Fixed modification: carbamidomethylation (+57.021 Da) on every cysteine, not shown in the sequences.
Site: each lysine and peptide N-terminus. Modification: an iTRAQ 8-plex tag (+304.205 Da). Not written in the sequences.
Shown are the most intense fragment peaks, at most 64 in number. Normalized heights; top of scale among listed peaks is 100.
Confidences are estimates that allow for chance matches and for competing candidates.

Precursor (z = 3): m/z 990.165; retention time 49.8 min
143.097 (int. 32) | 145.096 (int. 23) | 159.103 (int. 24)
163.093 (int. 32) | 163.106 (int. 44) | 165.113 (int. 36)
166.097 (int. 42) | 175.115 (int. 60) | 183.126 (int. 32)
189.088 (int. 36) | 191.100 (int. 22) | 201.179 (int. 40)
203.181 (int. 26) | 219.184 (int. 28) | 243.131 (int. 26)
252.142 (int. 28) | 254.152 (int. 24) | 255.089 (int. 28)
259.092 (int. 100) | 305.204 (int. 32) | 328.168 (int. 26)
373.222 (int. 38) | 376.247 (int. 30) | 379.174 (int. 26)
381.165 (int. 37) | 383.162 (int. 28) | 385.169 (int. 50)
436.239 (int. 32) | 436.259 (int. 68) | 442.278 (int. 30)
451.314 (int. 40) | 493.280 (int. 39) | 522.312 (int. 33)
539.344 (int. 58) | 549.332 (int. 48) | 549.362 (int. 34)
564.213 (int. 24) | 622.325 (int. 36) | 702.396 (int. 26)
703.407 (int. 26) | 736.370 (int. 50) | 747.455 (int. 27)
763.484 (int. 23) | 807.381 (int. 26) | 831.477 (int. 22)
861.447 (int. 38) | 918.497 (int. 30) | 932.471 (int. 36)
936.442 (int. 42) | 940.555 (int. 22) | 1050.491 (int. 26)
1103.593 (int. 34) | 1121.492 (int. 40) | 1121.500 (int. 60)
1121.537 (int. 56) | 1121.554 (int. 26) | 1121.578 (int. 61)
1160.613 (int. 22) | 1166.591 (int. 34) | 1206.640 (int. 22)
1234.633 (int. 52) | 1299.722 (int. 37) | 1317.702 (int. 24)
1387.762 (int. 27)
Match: GMENAENAILSGCSAGGLAAILNCDR (prob. 0.90)
Formula: C113[13C]7H202N37[15N]O43S3; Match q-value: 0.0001; Neutral mass: 2967.473 Da; Order not shown by the fragments: G1-M2, A5-E6, L10-L18, A20-L22, N23-R26
Explained peaks: 493.28 b2; 564.21 y4; 622.33 b3; 736.37 b4; 861.45 y7; 932.47 y8; 936.44 b6; 1050.49 b7; 1121.54 b8; 1234.63 b9

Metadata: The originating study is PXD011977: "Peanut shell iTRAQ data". Material from Arachis hypogaea was analysed. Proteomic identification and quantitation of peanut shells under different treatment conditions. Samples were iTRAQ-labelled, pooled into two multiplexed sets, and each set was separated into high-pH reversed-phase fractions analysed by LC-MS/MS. Sample conditions: run type: fraction series; material: shell; extract: high-pH reversed-phase peptide fraction; itraq channels: mixed treatment conditions. Digestion enzyme: trypsin. Instrument | TripleTOF 5600.